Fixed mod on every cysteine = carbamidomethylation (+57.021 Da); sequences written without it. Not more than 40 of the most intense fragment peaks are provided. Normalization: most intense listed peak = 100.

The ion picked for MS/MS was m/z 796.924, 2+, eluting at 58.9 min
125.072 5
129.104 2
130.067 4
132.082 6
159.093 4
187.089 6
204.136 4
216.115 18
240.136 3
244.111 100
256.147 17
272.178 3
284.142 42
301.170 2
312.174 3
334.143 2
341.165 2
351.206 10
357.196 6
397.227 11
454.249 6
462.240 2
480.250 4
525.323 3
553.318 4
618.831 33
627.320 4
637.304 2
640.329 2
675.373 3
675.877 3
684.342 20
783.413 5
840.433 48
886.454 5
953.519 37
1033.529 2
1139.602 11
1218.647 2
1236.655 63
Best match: GWIPWIGVGFEFGK [very high]
Modifications: none; Share of listed intensity explained: 91%; From protein: 24-hydroxycholesterol 7-alpha-hydroxylase (CYP39A1, Q9NYL5); Residues: 34-47; Organism: Homo sapiens; Measured neutral mass: 1591.833 Da; Residues whose order the peaks leave open: G1-W2, G13-K14
Peak identities: 129.104 is y_1-H2O+, 159.093 is W immonium, 204.136 is y_2+, 216.115 is a_2+, 244.111 is b_2+, 256.147 is int. PW-CO, 284.142 is int. PW, 334.143 is int. GFE, 351.206 is y_3+, 357.196 is b_3+, 397.227 is int. WIP, 454.249 is b_4+, 462.240 is y_4-H2O+, 480.250 is y_4+, 553.318 is int. PWIGV, 618.831 is y_11++, 627.320 is y_5+, 640.329 is b_5+, 675.373 is y_12++, 675.877 is y_12++ 13C, 684.342 is y_6+, 783.413 is y_7+, 840.433 is y_8+, 953.519 is y_9+, 1139.602 is y_10+, 1218.647 is y_11-H2O+, 1236.655 is y_11+

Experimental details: Sample source (organism): Homo sapiens. Digestion enzyme: trypsin. Frag. method: HCD.